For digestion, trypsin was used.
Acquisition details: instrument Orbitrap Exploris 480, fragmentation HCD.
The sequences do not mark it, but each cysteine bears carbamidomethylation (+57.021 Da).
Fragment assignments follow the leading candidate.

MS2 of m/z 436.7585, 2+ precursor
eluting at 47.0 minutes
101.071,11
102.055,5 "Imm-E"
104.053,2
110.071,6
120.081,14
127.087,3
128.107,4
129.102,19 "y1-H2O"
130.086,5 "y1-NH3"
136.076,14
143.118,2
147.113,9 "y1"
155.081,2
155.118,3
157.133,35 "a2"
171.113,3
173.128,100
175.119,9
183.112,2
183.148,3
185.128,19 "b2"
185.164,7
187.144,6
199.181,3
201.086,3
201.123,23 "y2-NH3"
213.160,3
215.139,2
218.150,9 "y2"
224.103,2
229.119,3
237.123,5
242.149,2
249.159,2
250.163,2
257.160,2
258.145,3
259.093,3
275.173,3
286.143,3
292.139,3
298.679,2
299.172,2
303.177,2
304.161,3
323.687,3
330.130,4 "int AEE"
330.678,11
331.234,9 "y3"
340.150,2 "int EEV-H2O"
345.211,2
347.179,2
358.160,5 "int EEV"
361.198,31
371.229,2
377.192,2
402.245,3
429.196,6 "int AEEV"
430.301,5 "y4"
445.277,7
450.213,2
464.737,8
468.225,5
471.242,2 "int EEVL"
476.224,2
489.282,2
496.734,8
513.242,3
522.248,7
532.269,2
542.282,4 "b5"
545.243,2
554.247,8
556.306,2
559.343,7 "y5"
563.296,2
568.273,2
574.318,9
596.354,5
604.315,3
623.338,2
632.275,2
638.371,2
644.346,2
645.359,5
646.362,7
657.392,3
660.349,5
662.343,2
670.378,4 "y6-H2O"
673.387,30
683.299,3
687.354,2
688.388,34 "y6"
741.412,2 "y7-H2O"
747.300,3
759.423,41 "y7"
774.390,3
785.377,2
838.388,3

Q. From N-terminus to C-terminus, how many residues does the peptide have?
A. The peptide is 8 residues long.

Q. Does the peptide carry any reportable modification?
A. No, none to report.

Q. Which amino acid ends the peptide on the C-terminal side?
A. Residue: lysine (K).

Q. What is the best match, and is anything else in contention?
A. LAEEVLAK
Confidence in the match: 99%

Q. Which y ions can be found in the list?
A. y1, y2, y3, y4, y5, y6 and y7.

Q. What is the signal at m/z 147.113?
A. The annotation at m/z 147.113 is y1, which stands for the last residue (K), charge 1+.

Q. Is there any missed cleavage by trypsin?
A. Zero.